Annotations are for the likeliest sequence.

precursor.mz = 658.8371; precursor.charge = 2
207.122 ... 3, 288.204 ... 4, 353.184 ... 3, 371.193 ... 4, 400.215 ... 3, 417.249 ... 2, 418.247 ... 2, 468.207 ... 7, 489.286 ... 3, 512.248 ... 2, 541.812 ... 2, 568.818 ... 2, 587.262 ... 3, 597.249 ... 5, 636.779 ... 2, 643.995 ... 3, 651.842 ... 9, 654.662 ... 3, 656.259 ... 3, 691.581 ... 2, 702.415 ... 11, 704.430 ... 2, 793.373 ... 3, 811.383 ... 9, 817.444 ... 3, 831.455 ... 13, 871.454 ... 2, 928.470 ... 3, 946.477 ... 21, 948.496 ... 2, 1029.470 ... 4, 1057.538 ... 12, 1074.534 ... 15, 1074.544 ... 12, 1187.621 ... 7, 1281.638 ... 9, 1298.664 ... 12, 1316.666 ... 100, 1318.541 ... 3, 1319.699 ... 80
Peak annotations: 288.204: y2; 417.249: y3; 702.415: y5; 831.455: y6; 946.477: y7; 1074.544: y8; 1187.621: y9; 371.193: b3; 1029.470: b8; 400.215: y3-NH3; 928.470: y7-H2O; 353.184: b3-H2O; 468.207: b4-H2O; 597.249: b5-H2O; 811.383: b6-H2O; 1316.666: precursor
Match: ELQDEK(hib)AELR (fairly confident)
Modified residues: hydroxyisobutyrylation on K6 | Molecular formula: C55H93N15O22 | Calculated monoisotopic mass: 1315.6620 Da | Error: -1.8 ppm | Intensity explained: 53% | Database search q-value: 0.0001 | From protein: RUN and FYVE domain-containing protein 1 (Rufy1, Q8BIJ7) | Position in protein: 595-604 | Order taken from the database: K6-A7, L9-R10

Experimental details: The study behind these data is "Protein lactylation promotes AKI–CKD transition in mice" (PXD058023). Sample organism: Mus musculus. Sample conditions: material: kidney. Protein cleavage by trypsin. Measured on timsTOF Pro. These are deconvoluted peaks, so an ion of higher charge, the precursor included, can appear at its 1+ m/z.